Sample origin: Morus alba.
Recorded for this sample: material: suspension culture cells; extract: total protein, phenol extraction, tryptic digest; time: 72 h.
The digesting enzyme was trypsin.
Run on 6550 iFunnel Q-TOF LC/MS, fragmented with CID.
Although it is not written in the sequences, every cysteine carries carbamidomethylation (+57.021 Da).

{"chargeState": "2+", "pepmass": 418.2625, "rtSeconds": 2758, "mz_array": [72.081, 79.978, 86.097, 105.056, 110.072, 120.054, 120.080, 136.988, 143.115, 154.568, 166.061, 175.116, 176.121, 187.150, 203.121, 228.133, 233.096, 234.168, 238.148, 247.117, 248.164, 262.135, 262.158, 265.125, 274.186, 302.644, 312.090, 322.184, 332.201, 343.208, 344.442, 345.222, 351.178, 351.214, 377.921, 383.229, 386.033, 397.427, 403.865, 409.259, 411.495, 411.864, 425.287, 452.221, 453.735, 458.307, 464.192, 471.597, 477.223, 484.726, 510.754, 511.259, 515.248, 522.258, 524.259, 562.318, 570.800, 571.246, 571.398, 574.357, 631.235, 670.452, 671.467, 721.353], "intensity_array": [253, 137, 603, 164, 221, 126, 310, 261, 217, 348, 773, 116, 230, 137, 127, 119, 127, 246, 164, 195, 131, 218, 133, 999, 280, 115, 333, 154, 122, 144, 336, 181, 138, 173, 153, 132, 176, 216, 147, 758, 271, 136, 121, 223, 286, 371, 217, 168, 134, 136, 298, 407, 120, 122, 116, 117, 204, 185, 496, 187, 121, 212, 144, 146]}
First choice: (fo)-HVLLAVR, very likely
Modifications: formylation on the N-terminus; Monoisotopic mass: 834.5076 Da; Share of listed intensity explained: 37%; Backbone bonds with an ion: 6 of 6; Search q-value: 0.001
Peaks accounted for: y(1) = 175.116, y(2) = 274.186, y(3) = 345.222, y(4) = 458.307, y(5) = 571.398, y(6) = 670.452, b(1) = 166.061, b(2) = 265.125, b(2)-H2O = 247.117, p-H2O^2 = 409.259, immonium V = 72.081, immonium L/I = 86.097, immonium H = 110.072